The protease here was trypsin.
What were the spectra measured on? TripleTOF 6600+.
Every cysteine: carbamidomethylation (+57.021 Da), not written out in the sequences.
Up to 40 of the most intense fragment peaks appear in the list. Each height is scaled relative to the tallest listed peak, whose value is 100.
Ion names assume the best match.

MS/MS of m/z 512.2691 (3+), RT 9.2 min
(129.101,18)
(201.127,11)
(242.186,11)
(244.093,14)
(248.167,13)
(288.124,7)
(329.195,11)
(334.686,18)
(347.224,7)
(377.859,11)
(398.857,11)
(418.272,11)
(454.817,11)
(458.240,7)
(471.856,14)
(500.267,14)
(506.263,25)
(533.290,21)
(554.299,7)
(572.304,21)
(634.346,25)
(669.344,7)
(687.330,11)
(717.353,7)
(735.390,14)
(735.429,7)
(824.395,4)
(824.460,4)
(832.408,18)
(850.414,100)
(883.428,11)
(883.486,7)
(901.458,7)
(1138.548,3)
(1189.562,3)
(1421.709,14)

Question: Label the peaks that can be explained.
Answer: y3+ 347.22 | y4+ 418.27 | y5+ 533.29 | y6+ 634.35 | y7+ 735.39 | y8+ 850.41 | y13+ 1421.71 | b2+ 242.19 | b5+ 572.30 | b8+ 901.46 | y1-H2O+ 129.10 | y4-NH3++ 201.13 | y8-H2O+ 832.41 | b5-H2O+ 554.30 | b6-NH3++ 334.69 | precursor-H2O+++ 506.26 | internal DQ 244.09

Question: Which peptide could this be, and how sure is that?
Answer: LKDQSLDTTDAVTK
Estimated probability: 99%

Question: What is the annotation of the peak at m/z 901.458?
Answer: The identity of the m/z 901.458 peak is b8+: the first 8 residues (LKDQSLDT), charge 1+.

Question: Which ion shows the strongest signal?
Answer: The ion observed at m/z 850.414 is y8+. It represents the last 8 residues (DTTDAVTK), charge 1+.